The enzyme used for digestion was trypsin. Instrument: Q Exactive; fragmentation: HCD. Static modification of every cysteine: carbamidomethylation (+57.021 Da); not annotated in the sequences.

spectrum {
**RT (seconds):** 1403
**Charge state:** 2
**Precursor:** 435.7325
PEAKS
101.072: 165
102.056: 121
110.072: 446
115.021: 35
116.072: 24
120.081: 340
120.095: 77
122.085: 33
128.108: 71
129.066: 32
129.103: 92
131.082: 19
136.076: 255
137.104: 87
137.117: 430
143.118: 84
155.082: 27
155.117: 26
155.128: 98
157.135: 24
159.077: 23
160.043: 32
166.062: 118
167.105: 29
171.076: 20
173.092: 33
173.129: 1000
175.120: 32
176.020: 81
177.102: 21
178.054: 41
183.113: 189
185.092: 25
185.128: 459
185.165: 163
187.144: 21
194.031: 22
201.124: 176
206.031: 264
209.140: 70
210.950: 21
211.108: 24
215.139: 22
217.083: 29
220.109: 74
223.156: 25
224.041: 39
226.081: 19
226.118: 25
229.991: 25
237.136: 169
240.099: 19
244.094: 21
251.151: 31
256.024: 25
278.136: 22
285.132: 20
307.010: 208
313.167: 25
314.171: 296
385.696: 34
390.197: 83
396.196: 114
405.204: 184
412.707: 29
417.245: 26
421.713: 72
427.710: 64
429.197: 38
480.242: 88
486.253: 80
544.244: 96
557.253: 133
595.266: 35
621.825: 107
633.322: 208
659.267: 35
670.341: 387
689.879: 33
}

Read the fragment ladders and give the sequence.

The 2+ precursor at m/z 435.7325 corresponds to a neutral mass of 869.450 Da.

y ions read from the C-terminal end; the starting point is water plus a proton (19.018):
y1 185.128: +166.110 = R(+10.01)
y2 314.171: +129.043 = E
y3 429.197: +115.026 = D
y4 557.253: +128.056 = Q
y5 670.341: +113.088 = L/I
From the last y ion up to MH+: 200.12 = a gap that may be L/I + S, or T + V (this step gives no order)

Putting the steps together: <200.12>LQDER[Label:13C(6)15N(4)]. This is not a full sequence. Mass does not tell L from I, so L stands for either.

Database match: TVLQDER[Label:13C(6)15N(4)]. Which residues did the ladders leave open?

200.12: TV, 200.116 by calculation
Peptide mass: 869.448 Da (calculated).

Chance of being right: 99%
Peaks accounted for: 101.072 (Imm-Q); 102.056 (Imm-E); 173.129 (a2); 183.113 (b2-18); 185.128 (y1); 201.124 (b2); 314.171 (y2); 429.197 (y3); 557.253 (y4); 670.341 (y5)